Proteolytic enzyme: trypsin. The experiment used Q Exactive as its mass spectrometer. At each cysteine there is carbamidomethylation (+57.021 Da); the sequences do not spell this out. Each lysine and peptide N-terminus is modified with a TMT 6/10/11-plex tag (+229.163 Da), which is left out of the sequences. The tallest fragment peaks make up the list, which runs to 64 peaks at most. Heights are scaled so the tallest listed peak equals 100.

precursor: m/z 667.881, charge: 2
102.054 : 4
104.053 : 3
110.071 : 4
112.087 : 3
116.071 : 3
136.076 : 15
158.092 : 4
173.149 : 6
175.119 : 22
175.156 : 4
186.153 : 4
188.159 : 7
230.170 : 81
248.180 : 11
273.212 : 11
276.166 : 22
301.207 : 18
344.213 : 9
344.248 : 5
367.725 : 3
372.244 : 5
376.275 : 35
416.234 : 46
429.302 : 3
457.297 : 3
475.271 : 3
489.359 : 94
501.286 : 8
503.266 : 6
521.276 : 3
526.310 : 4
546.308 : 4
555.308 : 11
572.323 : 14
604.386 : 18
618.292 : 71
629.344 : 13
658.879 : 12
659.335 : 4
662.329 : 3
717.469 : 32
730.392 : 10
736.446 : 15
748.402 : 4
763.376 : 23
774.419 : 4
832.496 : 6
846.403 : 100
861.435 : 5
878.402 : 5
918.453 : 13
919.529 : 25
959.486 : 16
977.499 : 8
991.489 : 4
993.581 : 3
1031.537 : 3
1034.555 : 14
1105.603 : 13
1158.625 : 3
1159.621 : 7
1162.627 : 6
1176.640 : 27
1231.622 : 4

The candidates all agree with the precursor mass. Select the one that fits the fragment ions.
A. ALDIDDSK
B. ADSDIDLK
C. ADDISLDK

B; ADSDIDLK. Matched b and y ions per candidate: 4 for A, 13 for B and 7 for C.

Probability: 0.99
Peak annotations: 230.17 (tag ion), 273.21 (a1), 301.21 (b1), 376.28 (y1), 416.23 (b2), 475.27 (a3), 489.36 (y2), 503.27 (b3), 604.39 (y3), 618.29 (b4), 658.88 (p-H2O^2), 717.47 (y4), 832.50 (y5), 846.40 (b6), 919.53 (y6), 959.49 (b7), 1034.56 (y7)